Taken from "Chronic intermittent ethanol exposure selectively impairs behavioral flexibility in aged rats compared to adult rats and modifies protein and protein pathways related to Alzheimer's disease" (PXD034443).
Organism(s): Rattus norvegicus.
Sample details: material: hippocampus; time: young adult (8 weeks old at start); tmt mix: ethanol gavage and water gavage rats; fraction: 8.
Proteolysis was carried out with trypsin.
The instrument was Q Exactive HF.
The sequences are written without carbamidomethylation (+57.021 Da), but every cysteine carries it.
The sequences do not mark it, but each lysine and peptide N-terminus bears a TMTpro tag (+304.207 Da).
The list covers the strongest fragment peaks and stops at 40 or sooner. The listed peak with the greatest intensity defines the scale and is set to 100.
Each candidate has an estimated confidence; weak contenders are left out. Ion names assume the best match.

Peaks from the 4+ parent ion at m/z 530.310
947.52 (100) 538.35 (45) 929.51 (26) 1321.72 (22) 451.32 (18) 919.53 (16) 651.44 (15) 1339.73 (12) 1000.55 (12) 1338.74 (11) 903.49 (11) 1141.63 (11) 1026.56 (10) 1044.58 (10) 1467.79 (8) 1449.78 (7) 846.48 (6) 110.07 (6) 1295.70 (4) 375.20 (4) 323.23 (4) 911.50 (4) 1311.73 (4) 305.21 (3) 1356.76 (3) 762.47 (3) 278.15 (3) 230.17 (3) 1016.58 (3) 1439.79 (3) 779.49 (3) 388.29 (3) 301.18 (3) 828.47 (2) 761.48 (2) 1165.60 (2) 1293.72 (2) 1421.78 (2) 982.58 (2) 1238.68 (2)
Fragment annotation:
y(1)	451.32
y(2)	538.35
y(3)	651.44
y(4)	779.49
b(5)	846.48
b(6)	947.52
b(7)	1044.58
b(8)	1141.63
b(9)	1238.68
b(10)	1339.73
b(11)	1467.79
y(4)-H2O	761.48
y(4)-NH3	762.47
b(5)-H2O	828.47
b(6)-H2O	929.51
b(7)-H2O	1026.56
b(10)-H2O	1321.72
b(11)-H2O	1449.78
a(6)	919.53
a(7)	1016.58
a(10)	1311.73
a(11)	1439.79
tag ion	305.21
Assignment: RPSNSTPPPTQLSK (prob. 99%)
Modifications: only the fixed ones
Molecular formula: C80[13C]14H158N22[15N]4O28
Cleavages seen: 9 of 13
Precursor neutral mass: 2117.211 Da
Order not shown by the fragments: R1-S5